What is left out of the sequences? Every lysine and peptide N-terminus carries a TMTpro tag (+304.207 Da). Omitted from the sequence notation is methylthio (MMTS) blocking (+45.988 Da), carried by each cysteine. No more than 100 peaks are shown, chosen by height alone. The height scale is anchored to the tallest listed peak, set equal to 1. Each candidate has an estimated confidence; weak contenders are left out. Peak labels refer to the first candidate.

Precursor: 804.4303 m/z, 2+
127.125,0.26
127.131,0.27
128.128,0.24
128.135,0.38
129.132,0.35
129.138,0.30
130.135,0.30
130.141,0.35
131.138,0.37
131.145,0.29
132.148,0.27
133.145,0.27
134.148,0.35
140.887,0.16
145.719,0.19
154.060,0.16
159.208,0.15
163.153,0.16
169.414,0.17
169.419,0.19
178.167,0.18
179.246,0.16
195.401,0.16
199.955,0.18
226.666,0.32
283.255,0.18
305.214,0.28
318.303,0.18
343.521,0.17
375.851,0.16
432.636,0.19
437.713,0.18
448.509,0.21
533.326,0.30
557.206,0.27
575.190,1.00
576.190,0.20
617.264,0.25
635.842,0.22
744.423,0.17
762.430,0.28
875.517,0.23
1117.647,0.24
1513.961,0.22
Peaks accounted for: b2 +LD = 533.33, b4 +QT = 762.43, b5 +L = 875.52, b7 +LE = 1117.65, b4-H2O = 744.42, tag ion = 305.21, reporter ion = 127.13, reporter ion = 127.13, reporter ion = 128.13, reporter ion = 128.14, reporter ion = 129.13, reporter ion = 129.14, reporter ion = 130.14, reporter ion = 130.14, reporter ion = 131.14, reporter ion = 131.15, reporter ion = 132.15, reporter ion = 133.15, reporter ion = 134.15
What it could be:
- LDQTLLELNNM 0.80
Observed mass: 1606.846 Da

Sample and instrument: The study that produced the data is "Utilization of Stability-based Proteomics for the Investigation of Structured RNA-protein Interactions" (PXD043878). Source species: Homo sapiens. Experimental condition: strain: LNCaP; material: nuclear lysate. enzyme=trypsin. Note that the data were acquired on Orbitrap Exploris 480 with HCD fragmentation.